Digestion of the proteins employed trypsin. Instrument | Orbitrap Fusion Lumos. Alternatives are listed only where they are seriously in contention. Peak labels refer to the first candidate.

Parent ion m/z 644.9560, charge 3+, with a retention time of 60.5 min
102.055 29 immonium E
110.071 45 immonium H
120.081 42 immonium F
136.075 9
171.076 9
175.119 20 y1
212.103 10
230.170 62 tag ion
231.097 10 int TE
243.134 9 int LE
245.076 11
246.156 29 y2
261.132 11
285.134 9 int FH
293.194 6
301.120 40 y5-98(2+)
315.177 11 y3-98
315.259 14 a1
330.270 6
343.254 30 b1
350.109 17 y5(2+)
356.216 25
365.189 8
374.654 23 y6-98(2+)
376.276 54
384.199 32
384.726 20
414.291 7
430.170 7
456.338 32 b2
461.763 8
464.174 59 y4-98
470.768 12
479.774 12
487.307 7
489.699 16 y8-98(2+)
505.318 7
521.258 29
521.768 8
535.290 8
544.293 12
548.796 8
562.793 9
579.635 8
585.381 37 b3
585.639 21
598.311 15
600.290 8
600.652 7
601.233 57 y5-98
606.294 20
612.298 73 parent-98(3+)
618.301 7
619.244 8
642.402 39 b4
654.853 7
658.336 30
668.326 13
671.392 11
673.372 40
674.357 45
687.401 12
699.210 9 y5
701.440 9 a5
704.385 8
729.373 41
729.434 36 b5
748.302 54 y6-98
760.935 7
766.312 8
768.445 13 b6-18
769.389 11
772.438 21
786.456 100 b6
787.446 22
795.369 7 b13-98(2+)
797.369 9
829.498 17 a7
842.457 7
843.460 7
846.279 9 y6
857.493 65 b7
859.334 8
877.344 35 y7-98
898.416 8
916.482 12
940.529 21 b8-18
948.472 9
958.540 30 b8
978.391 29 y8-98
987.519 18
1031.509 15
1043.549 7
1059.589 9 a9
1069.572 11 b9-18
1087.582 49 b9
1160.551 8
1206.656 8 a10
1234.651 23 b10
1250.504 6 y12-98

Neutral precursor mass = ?
It comes to 1931.846 Da, via (m/z − 1.00728) × 3.

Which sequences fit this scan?
[+229.1629]-ILEGSGATEFHC[+45.9877]S[+79.9663]AR
Confidence: almost certain, 99%

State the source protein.
Copper homeostasis protein cutC homolog (Cutc, Q9D8X1), residues 211 to 225.